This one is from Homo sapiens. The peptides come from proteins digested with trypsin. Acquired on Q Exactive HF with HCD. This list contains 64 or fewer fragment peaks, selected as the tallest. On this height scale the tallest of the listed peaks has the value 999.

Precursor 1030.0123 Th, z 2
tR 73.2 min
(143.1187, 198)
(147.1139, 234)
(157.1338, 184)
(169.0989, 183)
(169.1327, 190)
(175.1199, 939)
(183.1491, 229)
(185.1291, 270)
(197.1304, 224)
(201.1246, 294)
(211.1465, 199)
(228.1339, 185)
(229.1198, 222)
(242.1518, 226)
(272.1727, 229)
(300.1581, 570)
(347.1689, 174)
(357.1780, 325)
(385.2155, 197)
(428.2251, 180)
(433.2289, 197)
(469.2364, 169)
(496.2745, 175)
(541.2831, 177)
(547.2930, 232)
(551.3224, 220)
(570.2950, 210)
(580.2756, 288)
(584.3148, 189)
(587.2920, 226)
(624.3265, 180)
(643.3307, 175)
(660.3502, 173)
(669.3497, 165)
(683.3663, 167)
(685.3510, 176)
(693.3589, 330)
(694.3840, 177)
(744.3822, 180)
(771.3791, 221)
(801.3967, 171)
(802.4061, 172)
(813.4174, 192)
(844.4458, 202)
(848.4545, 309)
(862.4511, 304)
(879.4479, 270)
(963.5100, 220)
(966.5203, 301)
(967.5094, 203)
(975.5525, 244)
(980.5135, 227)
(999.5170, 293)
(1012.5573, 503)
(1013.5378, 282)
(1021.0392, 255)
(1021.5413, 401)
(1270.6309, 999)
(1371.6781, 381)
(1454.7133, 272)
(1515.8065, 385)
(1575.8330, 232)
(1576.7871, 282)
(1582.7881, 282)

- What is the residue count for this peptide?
  Residue count: 17.

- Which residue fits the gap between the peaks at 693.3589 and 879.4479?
  The gap amounts to 186.0890; the matching residue is tryptophan (W) at residue mass 186.0793.

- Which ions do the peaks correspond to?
  a2 = 157.1338, y1 = 175.1199, b2 = 185.1291, LGA internal = 242.1518, b3 = 300.1581, DLGA internal = 357.1780, y4 = 580.2756, y8^2 = 587.2920, y5 = 693.3589, b8-H2O = 771.3791, y6 = 879.4479, y9 = 1270.6309, y10 = 1371.6781, y11-CH4SO = 1454.7133

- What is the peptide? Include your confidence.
  ALDLGAM[Oxidation]TPFFWLFEER (high, 99%)

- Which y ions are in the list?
  y1, y4, y5, y6, y8, y9 and y10.

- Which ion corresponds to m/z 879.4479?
  m/z 879.4479 is y6: the last 6 residues (WLFEER), charge 1+.

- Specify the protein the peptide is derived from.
  NADH dehydrogenase [ubiquinone] iron-sulfur protein 2, mitochondrial (NDUFS2, O75306), residues 191 to 207.